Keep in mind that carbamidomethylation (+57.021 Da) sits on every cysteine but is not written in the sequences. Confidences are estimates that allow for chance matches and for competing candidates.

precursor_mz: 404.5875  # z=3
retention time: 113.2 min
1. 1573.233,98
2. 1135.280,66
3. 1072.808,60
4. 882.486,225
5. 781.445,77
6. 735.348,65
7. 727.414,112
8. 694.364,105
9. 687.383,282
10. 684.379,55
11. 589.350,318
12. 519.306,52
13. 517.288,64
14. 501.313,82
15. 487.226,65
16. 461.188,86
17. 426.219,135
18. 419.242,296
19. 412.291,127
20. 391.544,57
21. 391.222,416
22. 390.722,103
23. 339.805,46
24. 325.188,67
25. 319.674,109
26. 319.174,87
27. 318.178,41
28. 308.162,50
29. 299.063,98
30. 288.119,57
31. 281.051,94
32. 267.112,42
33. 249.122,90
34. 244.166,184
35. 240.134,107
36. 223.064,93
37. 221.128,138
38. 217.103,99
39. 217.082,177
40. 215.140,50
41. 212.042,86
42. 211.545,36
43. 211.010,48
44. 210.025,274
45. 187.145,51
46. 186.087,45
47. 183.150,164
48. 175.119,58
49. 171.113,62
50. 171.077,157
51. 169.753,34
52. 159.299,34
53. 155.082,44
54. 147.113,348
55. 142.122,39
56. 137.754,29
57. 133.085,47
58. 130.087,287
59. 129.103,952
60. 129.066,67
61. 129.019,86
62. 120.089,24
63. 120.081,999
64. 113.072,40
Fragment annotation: {"129.10": "y(1)-H2O+", "130.09": "y(1)-NH3+", "147.11": "y(1)+", "244.17": "y(2)+", "412.29": "b(4)+", "501.31": "y(4)+", "687.38": "y(6)+"}
Sequence: KGILIGETRPK, almost certain, 98%
Chemical formula: C54H98N16O15
Precursor mass error: +0.8 ppm
Matched intensity: 26%
Bonds covered: 5 of 10
Measured neutral mass: 1210.741 Da
Residues whose order the peaks leave open: K1-L4, G6-E7, T8-R9

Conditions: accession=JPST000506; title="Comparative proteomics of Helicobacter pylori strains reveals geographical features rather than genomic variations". Conditions of this sample: organism: Helicobacter pylori. For digestion, trypsin was used.